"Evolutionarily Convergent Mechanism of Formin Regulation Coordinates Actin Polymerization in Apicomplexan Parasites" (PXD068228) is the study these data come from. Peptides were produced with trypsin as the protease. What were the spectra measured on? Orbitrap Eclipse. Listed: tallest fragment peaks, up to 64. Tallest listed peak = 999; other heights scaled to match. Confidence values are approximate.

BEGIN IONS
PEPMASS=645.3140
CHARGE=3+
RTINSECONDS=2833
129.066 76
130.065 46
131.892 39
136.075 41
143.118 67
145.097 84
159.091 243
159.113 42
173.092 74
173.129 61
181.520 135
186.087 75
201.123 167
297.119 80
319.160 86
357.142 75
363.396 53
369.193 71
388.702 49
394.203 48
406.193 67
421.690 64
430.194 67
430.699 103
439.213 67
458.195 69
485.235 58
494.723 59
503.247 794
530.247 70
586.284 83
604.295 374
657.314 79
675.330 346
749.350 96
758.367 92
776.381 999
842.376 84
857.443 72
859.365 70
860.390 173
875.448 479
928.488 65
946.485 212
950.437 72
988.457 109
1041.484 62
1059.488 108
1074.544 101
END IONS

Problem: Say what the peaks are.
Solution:
319.16,y3 +GDK
406.19,y4 +S
503.25,y5 +P
604.30,y6 +T
675.33,y7 +A
776.38,y8 +T
875.45,y9 +V
946.49,y10 +A
1074.54,y11 +Q
201.12,b2 +IS
860.39,b9
988.46,b10 +Q
1059.49,b11 +A
485.24,y5-H2O
586.28,y6-H2O
657.31,y7-H2O
758.37,y8-H2O
857.44,y9-H2O
369.19,b3-H2O
842.38,b9-H2O
1041.48,b11-H2O
173.13,a2
145.10,int(TA-CO)
173.09,int(TA)
186.09,int(GQ)
357.14,int(PSGD)
159.09,imm(W)

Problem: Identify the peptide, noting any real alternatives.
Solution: ISWGSGSGQQAVTATPSGDK [very high]